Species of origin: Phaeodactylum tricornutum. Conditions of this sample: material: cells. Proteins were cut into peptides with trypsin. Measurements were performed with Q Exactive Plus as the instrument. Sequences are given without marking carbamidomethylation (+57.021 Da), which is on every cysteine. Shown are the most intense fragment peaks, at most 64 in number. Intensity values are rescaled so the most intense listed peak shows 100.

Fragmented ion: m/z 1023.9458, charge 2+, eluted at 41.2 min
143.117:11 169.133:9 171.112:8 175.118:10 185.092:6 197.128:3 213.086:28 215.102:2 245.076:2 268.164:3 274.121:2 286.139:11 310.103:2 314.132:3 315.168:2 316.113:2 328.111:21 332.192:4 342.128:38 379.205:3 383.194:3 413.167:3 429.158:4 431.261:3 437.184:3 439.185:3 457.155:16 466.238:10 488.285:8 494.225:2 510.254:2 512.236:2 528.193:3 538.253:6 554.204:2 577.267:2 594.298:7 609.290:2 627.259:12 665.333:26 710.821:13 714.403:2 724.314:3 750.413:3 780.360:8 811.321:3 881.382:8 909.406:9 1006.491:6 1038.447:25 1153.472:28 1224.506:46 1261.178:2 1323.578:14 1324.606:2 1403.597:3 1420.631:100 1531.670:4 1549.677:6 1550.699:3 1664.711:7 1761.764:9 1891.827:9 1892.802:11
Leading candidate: AVDPDEPVADEEDAQSGFR
Confidence: secure, 99%
Monoisotopic mass: 2045.8814 Da
Error: -2.1 ppm
Matched intensity: 85%
Protein: Cell division protein FtsZ (PHATRDRAFT_56595, B7G5F6)
Protein positions: 432-450
Organism: Phaeodactylum tricornutum
What each peak is: a2 at 143.117, PV-CO internal at 169.133, b2 at 171.112, y1 at 175.118, DP-CO internal at 185.092, PV internal at 197.128, DP internal at 213.086, VD internal at 215.102, DE internal at 245.076, PVA internal at 268.164, b3 at 286.139, ADE internal at 316.113, DPD internal at 328.111, PDE internal at 342.128, y3 at 379.205, b4 at 383.194, DPDE internal at 457.155, y4 at 466.238, PVADE internal at 512.236, PDEPV internal at 538.253, y5-NH3 at 577.267, y5 at 594.298, PDEPVA internal at 609.290, b6 at 627.259, y6 at 665.333, y13²⁺ at 710.821, b7 at 724.314, y7 at 780.360, y16²⁺ at 881.382, y8 at 909.406, y9 at 1038.447, y10 at 1153.472, y11 at 1224.506, y12 at 1323.578, y13-NH3 at 1403.597, y13 at 1420.631, y14-H2O at 1531.670, y14 at 1549.677, y15 at 1664.711, y16 at 1761.764